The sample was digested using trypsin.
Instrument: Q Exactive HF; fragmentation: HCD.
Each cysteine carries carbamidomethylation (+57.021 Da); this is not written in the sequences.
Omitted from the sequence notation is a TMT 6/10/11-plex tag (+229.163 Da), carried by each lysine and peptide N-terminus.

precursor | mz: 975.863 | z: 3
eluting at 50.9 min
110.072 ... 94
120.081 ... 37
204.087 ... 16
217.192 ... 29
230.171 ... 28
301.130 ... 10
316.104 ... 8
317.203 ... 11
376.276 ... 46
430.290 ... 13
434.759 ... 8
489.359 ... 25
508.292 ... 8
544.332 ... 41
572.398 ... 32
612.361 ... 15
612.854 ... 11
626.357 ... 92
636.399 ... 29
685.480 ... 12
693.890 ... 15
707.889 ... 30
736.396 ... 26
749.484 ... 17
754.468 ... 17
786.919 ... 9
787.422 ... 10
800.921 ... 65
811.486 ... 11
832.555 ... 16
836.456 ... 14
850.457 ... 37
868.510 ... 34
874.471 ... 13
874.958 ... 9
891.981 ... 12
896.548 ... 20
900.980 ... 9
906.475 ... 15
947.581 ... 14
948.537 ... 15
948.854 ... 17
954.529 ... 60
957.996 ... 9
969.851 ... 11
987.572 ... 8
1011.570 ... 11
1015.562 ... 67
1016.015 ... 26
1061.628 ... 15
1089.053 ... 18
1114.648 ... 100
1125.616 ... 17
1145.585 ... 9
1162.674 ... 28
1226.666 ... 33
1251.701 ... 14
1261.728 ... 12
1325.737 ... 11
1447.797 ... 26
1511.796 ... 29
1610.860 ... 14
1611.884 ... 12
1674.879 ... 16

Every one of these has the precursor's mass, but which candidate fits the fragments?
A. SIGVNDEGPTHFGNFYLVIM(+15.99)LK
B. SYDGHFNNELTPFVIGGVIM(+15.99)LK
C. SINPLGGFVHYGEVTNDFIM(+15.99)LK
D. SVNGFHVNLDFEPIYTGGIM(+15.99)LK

(C)
Looking at matched b and y ions, we get 8 for A, 7 for B, 30 for C and 7 for D.

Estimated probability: 99%
Matched peaks: 110.07 imm H | 120.08 imm F | 230.17 whole tag | 301.13 internal HY | 317.20 b1 | 376.28 y1 | 430.29 b2 | 489.36 y2 | 544.33 b3 | 572.40 y3-CH4SO | 626.36 b10++ | 636.40 y3 | 685.48 y4-CH4SO | 707.89 b11++ | 736.40 b12++ | 749.48 y4 | 754.47 b5 | 800.92 b13++ | 811.49 b6 | 832.56 y5-CH4SO | 850.46 b14++ | 868.51 b7 | 874.47 y13-CH4SO++ | 891.98 b15-H2O++ | 896.55 y5 | 900.98 b15++ | 906.48 y13++ | 947.58 y6-CH4SO | 954.53 parent-CH4SO+++ | 958.00 b16++ | 969.85 parent-H2O+++ | 1011.57 y6 | 1015.56 b8 | 1089.05 b18++ | 1114.65 b9 | 1125.62 y7 | 1145.59 b19++ | 1162.67 y8-CH4SO | 1226.67 y8 | 1251.70 b10 | 1325.74 y9 | 1447.80 y11-CH4SO | 1511.80 y11 | 1610.86 y12-CH4SO | 1674.88 y12